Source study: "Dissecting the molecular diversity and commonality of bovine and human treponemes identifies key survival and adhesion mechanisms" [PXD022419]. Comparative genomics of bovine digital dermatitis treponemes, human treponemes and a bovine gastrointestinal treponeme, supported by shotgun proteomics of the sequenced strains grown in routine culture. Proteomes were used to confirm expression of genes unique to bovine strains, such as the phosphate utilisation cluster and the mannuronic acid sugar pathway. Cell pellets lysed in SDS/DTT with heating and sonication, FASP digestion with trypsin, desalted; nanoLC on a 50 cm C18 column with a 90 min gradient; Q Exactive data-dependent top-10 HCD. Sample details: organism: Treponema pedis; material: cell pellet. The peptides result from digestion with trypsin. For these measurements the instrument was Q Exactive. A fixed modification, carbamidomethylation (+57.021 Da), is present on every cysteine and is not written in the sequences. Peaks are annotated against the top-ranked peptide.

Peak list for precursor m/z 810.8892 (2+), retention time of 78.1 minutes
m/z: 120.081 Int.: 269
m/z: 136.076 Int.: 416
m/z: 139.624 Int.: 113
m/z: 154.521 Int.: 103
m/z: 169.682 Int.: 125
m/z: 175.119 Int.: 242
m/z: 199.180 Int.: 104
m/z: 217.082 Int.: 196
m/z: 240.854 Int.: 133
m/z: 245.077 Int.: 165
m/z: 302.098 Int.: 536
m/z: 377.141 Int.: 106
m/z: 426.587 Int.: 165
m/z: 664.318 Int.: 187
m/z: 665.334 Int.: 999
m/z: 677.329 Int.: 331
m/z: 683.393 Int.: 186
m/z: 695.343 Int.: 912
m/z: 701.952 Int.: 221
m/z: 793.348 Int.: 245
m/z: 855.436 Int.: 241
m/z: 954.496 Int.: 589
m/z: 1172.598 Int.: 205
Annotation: 175.119 (y1) | 683.393 (y5) | 855.436 (y7) | 954.496 (y8) | 1172.598 (y10) | 245.077 (b2) | 302.098 (b3) | 217.082 (a2) | 120.081 (immonium F)
Hits: {"DEGFAFVGDTLFFR": "99%"}
Calculated monoisotopic mass: 1619.7620 Da | Error: +1.1 ppm | Backbone bonds with an ion: 7 of 13 | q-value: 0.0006 | Protein: Metallo-beta-lactamase (TPE_0529, S5ZSG1) | Observed mass: 1619.764 Da | Order taken from the database: D1-E2, A5-F6, G8-D9, T10-F13